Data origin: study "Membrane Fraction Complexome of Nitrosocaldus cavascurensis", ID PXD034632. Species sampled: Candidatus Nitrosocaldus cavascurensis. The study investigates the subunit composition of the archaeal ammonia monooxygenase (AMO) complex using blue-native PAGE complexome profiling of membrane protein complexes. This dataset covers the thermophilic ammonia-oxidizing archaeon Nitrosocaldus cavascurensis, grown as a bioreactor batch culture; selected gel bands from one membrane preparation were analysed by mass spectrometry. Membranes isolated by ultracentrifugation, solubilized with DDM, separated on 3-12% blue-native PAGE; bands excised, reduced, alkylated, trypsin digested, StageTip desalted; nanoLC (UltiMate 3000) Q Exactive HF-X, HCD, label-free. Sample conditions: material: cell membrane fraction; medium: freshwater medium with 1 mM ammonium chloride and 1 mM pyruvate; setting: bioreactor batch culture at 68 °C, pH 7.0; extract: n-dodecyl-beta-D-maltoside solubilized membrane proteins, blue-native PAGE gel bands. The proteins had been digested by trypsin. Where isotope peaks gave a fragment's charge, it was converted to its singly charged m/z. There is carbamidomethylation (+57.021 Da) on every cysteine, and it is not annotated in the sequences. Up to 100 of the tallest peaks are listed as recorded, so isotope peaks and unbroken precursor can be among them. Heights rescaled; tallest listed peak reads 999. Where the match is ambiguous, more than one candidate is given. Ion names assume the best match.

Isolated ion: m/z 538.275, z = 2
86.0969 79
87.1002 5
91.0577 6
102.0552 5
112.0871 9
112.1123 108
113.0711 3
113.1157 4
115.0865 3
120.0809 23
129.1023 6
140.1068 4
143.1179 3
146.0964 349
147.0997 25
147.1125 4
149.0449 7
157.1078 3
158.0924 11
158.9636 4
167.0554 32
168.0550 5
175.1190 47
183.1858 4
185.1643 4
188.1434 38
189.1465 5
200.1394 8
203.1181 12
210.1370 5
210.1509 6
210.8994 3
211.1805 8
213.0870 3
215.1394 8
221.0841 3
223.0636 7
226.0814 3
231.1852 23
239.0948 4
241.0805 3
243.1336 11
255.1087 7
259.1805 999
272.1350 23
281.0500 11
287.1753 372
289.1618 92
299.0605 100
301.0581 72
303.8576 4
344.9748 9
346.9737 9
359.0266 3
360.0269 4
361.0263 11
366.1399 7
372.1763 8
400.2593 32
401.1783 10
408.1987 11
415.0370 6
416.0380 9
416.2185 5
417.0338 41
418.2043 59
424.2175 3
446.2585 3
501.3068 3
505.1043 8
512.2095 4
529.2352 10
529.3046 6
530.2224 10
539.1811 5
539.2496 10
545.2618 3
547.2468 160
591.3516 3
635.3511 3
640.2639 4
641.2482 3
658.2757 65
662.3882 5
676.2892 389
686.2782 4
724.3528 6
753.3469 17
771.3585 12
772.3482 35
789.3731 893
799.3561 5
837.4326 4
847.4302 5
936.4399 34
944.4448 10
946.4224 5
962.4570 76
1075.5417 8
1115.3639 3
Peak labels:
| m/z | ion |
|---|---|
| 175.1190 | y1 +R |
| 289.1618 | y2 +N |
| 418.2043 | y3 +E |
| 547.2468 | y4 +E |
| 676.2892 | y5 +E |
| 789.3731 | y6 +L |
| 936.4399 | y7 +F |
| 140.1068 | b1 +[Delta:H(2)C(2)]-L |
| 287.1753 | b2 +F |
| 400.2593 | b3 +L |
| 529.3046 | b4 +E |
| 157.1078 | y1-H2O |
| 158.0924 | y1-NH3 |
| 272.1350 | y2-NH3 |
| 401.1783 | y3-NH3 |
| 529.2352 | y4-H2O |
| 530.2224 | y4-NH3 |
| 658.2757 | y5-H2O |
| 771.3585 | y6-H2O |
| 772.3482 | y6-NH3 |
| 112.1123 | a1 |
| 259.1805 | a2 |
| 501.3068 | a4 |
| 1075.5417 | p |
| 215.1394 | int(LE-CO) |
| 243.1336 | int(LE) |
| 372.1763 | int(LEE) |
| 86.0969 | Imm-L/I |
| 102.0552 | Imm-E |
| 112.0871 | Imm-R-NH3 |
| 120.0809 | Imm-F |
| 87.1002 | Imm-L/I isotope |
| 113.1157 | a1 isotope |
Proposed sequence: [Delta:H(2)C(2)]-LFLEEENR
Conf.: possible, 50%
Next best: something unlisted - possible, 50%